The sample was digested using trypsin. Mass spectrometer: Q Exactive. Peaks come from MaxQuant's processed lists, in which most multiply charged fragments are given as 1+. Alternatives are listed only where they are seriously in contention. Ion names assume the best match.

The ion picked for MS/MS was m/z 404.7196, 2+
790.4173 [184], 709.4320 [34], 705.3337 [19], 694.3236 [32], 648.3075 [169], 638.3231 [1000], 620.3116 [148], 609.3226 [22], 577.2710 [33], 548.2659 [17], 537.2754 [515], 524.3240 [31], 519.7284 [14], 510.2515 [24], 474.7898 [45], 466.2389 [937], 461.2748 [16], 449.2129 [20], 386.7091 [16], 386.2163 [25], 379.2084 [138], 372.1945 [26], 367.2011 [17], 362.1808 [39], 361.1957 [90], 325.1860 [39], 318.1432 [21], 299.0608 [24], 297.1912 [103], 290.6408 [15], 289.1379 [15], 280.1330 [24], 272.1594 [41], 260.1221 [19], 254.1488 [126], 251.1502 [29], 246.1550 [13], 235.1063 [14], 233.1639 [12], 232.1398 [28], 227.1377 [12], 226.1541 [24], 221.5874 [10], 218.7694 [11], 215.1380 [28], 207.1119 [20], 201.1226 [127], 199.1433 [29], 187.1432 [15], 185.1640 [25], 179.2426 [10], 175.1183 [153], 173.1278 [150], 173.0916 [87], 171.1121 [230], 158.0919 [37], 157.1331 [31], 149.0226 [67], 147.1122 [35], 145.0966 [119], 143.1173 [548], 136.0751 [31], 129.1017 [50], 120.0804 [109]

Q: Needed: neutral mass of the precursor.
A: Take the m/z, subtract 1.00728, multiply what remains by 2, and you get 807.425 Da.

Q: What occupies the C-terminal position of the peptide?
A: R, arginine.

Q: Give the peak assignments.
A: 638.32 is y6, 466.24 is y4, 143.12 is a2, 537.28 is y5, 171.11 is b2, 175.12 is y1, 620.31 is y6-18, 379.21 is y3, 254.15 is b3-18, 145.10 is int. TA-28, 120.08 is imm F, 361.20 is y3-18, 173.09 is int. TA, 272.16 is b3, 325.19 is b4-18, 362.18 is y3-17, 158.09 is y1-17, 215.14 is int. LT, 232.14 is y2, 449.21 is y4-17, 207.11 is int. SF-28, 260.12 is int. TAS, 367.20 is y7-18^2+, 187.14 is int. LT-28, 235.11 is int. SF

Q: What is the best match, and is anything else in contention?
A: GLTASFGR (99%)

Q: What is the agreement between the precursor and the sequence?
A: With a calculated m/z of 404.7192, the error comes to +0.9 ppm.

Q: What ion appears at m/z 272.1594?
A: m/z 272.1594 corresponds to b3, i.e. the first 3 residues (GLT), charge 1+.